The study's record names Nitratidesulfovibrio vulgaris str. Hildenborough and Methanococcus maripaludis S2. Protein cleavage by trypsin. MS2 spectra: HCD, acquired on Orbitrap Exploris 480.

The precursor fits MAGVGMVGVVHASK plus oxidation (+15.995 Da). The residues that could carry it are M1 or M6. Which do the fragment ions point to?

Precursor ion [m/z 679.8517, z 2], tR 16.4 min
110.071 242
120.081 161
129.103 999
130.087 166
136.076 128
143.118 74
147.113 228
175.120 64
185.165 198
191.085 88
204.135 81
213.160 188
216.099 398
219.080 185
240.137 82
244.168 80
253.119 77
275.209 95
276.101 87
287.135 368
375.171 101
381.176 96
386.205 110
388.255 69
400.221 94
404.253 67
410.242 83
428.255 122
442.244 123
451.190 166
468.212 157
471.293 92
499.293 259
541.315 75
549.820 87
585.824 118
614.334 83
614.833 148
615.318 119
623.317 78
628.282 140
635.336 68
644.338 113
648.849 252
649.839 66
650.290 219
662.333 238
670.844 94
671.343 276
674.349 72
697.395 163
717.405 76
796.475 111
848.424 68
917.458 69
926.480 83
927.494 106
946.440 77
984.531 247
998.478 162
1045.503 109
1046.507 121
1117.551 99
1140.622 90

M1 carries the modification: M[Oxidation]AGVGMVGVVHASK. On the basis of b2 at 219.080, y9 at 927.494 and y10 at 984.531, the site that fits is M1, not M6.

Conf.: 0.99
Peak annotations:
mz,ion
110.071,imm H
129.103,y1-H2O
130.087,y1-NH3
147.113,y1
191.085,a2
219.080,b2
276.101,b3
375.171,b4
442.244,y4
541.315,y5
670.844,prec-H2O++
671.343,prec-NH3++
697.395,y7
796.475,y8
917.458,b10
927.494,y9
984.531,y10
1140.622,y12